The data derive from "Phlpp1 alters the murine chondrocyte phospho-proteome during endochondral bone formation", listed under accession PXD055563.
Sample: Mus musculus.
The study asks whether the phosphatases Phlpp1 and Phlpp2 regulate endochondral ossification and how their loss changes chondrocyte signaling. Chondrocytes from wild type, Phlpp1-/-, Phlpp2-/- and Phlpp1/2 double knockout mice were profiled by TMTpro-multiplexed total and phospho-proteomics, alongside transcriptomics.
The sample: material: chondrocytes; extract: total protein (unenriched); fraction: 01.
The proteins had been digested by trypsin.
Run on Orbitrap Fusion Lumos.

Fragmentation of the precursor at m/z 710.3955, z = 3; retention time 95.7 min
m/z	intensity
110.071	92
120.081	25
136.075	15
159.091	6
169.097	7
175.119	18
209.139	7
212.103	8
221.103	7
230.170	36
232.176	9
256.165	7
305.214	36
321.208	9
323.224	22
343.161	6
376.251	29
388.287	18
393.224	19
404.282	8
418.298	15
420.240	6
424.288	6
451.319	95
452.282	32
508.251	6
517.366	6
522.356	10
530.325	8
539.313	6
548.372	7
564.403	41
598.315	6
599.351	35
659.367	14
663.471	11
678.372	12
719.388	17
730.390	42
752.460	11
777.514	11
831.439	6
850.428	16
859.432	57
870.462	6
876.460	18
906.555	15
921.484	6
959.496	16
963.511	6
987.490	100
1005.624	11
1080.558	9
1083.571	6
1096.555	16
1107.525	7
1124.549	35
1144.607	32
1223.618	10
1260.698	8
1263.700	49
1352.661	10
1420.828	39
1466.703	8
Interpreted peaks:
987.490	b5
451.319	y1
110.071	immonium H
859.432	b4
730.390	b3
564.403	y2
305.214	whole tag
599.351	b2
1124.549	b6
452.282	b1
120.081	immonium F
959.496	a5
1096.555	a6
906.555	y5
1005.624	y6
777.514	y4
663.471	y3
1223.618	b7
1352.661	b8
1466.703	b9
1107.525	b6-NH3
831.439	a4
424.288	a1
343.161	internal-VEN
ID: [TMTpro]-FFMEQHVENVLK[TMTpro]
Probability: 0.50
Could also be: [TMTpro]-FFMEQHVENVIK[TMTpro] 0.50
Precursor neutral mass: 2128.165 Da